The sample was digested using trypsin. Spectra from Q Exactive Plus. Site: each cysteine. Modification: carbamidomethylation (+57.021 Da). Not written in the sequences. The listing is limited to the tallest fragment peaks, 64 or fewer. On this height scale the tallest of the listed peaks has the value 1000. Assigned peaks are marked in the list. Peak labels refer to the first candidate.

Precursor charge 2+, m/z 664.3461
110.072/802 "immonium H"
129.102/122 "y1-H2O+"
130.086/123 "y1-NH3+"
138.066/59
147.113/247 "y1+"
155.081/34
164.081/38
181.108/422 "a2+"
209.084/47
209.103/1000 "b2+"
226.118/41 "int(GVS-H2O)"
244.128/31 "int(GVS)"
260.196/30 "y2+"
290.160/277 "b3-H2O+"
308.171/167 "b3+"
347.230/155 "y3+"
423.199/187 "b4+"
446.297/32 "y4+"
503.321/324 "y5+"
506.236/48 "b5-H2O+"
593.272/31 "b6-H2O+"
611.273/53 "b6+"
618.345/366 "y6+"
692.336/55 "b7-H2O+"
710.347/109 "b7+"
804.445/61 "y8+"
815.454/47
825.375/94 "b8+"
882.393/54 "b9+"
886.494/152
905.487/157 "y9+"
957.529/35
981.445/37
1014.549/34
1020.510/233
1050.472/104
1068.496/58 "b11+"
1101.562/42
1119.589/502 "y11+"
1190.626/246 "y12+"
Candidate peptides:
- HAVDTSVN[Deamidated]GVSIK | secure
PTMs: deamidation on N8
Calculated mass: 1326.6779 Da
Observed mass: 1326.678 Da